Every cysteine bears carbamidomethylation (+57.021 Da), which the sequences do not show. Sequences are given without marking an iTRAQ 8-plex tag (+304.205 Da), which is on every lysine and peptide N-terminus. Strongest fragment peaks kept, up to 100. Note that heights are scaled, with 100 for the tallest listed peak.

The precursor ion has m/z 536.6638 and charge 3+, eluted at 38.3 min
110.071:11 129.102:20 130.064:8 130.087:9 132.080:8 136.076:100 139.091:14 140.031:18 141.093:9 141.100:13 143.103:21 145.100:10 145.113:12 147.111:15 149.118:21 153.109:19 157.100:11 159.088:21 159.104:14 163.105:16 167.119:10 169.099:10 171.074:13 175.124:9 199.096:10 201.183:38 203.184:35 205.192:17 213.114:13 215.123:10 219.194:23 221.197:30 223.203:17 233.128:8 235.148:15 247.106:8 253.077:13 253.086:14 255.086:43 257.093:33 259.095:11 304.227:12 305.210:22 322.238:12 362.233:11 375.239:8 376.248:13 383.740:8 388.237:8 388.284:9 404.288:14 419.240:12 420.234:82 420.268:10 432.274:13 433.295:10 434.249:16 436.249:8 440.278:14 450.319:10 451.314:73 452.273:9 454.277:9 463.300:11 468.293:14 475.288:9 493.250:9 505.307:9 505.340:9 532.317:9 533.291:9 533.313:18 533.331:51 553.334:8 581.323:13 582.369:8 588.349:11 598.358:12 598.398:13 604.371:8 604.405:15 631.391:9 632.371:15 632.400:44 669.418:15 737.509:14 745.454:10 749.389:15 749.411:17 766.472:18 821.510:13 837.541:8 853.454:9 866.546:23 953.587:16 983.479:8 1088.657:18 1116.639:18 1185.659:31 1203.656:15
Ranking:
  DLVIPPAFK | 0.99
Modifications: only the fixed ones
Chemical formula: C63[13C]14H126N16[15N]2O18
Monoisotopic mass: 1606.9908 Da
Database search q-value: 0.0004
Observed mass: 1606.970 Da
Residues whose order the peaks leave open: none
Peak labels: 451.314 (y1+), 598.398 (y2+), 669.418 (y3+), 766.472 (y4+), 383.740 (y4++), 432.274 (y5++), 420.234 (b1+), 533.331 (b2+), 632.400 (b3+), 604.405 (a3+), 305.210 (intact tag)

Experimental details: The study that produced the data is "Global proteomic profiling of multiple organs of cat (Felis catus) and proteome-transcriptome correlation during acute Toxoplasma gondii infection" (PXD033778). The sample comes from Felis catus. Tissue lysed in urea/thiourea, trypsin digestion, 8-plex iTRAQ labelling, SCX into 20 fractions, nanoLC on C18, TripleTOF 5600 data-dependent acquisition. Proteins were subjected to digestion with trypsin. For these measurements the instrument was TripleTOF 5600.